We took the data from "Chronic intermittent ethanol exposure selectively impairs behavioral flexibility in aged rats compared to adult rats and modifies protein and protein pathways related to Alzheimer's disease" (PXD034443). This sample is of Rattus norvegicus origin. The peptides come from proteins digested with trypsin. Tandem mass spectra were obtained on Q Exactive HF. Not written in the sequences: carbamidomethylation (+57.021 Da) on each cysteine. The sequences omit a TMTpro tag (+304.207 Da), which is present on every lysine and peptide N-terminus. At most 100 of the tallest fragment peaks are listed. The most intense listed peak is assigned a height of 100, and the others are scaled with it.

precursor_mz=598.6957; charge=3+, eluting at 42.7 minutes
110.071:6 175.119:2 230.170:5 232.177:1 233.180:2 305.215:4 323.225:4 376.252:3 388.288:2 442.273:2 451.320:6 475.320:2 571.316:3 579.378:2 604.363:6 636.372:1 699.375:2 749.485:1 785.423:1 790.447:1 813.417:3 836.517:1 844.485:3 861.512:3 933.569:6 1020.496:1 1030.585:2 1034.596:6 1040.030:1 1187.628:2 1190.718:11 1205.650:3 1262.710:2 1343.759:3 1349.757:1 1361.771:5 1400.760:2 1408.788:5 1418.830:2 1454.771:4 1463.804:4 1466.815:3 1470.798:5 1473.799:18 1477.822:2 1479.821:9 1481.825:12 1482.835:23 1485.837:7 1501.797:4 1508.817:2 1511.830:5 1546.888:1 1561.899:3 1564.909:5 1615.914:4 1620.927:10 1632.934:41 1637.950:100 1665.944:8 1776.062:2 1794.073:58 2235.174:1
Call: AVETRPSGLQK
Match probability: 90%
Molecular formula: C66[13C]14H138N18[15N]4O23
Monoisotopic mass: 1793.0656 Da
Mass error: -0.2 ppm
Intensity explained: 25%
Bond coverage: 8 of 10
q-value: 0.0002
From protein: MAP7 domain-containing protein 1 (Map7d1, A0A8I5ZM56)
Residues: 756-766
Organism: Rattus norvegicus
Neutral mass: 1793.065 Da
Peak identities: 1794.073 is parent, 1190.718 is y8, 933.569 is y6, 451.320 is y1, 604.363 is b3, 305.215 is cleaved tag, 376.252 is b1, 861.512 is b5, 1343.759 is b10, 844.485 is b5-NH3, 579.378 is y2, 475.320 is b2, 1418.830 is y10, 749.485 is y4, 836.517 is y5